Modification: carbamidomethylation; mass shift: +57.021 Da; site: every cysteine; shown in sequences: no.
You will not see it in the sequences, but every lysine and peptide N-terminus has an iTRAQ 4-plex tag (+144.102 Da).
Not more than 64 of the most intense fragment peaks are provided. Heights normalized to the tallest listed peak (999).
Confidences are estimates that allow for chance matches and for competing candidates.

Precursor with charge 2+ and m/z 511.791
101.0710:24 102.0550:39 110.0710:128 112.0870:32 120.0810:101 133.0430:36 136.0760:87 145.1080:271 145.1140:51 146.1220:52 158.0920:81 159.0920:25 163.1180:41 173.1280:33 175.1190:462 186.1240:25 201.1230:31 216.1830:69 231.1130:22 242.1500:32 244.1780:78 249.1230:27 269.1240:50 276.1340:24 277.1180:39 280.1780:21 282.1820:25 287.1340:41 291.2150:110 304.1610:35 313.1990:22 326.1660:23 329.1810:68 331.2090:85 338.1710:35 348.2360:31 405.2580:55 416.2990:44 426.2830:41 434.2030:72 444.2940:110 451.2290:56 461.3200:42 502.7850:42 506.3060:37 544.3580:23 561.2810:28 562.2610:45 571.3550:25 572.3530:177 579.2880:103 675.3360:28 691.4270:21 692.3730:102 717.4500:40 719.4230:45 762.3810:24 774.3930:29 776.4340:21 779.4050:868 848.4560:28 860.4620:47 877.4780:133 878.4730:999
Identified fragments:
101.0710  immonium Q
102.0550  immonium E
112.0870  immonium R-NH3
120.0810  immonium F
145.1080  whole tag
158.0920  y1-NH3
173.1280  int. SI-CO
175.1190  y1
201.1230  int. SI
216.1830  a1
242.1500  int. IQ
244.1780  b1
249.1230  int. FE-CO
276.1340  int. QF
277.1180  int. FE
287.1340  y2-NH3
304.1610  y2
313.1990  b2-H2O
329.1810  int. SIQ
331.2090  b2
416.2990  a3
426.2830  b3-H2O
434.2030  y3-NH3
444.2940  b3
451.2290  y3
502.7850  p-H2O++
544.3580  a4
561.2810  y4-H2O
562.2610  y4-NH3
572.3530  b4
579.2880  y4
691.4270  a5
692.3730  y5
719.4230  b5
762.3810  y6-NH3
779.4050  y6
848.4560  b6
Plausible peptides: {"VSIQFER": 0.99}
Chemical formula: C43[13C]3H75N12[15N]O13 | Calculated monoisotopic mass: 1021.5678 Da | Share of listed intensity explained: 61% | Backbone bonds with an ion: 6 of 6 | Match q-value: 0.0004 | Protein's organism: Mus musculus | Neutral mass: 1021.567 Da | Residues the ladder does not order: none

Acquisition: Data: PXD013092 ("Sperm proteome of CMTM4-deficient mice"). The sample analysed here came from Mus musculus. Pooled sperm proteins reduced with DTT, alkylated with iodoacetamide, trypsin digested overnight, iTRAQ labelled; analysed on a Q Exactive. Conditions of this sample: material: sperm; itraq mix: Cmtm4 knockout and wild type. Digest: trypsin. Run on Q Exactive.